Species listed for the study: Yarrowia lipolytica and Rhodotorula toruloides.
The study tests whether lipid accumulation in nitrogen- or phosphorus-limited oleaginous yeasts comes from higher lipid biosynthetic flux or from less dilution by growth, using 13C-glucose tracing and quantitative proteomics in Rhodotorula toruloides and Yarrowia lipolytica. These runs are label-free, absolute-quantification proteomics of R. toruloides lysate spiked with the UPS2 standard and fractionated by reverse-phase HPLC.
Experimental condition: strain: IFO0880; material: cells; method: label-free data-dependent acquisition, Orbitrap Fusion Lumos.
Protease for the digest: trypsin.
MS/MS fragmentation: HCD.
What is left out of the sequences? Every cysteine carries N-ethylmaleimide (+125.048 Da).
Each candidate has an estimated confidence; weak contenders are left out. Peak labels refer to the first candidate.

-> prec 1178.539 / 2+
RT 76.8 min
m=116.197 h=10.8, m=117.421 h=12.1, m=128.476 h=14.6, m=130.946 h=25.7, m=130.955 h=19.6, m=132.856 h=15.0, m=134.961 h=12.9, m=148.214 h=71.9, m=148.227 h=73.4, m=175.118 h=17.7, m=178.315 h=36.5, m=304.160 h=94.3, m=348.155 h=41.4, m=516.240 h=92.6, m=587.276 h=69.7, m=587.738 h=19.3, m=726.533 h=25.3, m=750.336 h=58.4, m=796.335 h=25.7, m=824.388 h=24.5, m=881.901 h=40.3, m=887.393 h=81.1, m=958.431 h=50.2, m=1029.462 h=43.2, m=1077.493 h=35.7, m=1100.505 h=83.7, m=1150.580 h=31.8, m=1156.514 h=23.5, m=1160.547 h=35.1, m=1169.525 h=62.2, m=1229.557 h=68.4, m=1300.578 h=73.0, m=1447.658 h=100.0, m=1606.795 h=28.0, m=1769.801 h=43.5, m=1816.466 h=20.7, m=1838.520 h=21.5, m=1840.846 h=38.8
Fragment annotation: 175.118 y1; 304.160 y2; 348.155 b3-18; 516.240 y4; 587.276 y5; 750.336 y6; 796.335 b7; 824.388 y15^2+; 881.901 y16^2+; 887.393 y7; 958.431 y8; 1029.462 y9; 1077.493 y19^2+; 1100.505 y10; 1169.525 p-18^2+; 1229.557 y11; 1300.578 y12; 1447.658 y13; 1769.801 b16; 1840.846 b17
Sequences that fit:
  TTYLDDSLFAEAAAHYAPDER (near certain, 99%)
Modified residues: none; Chemical formula: C104H150N26O37; Explained intensity: 70%; Bonds covered: 16 of 20; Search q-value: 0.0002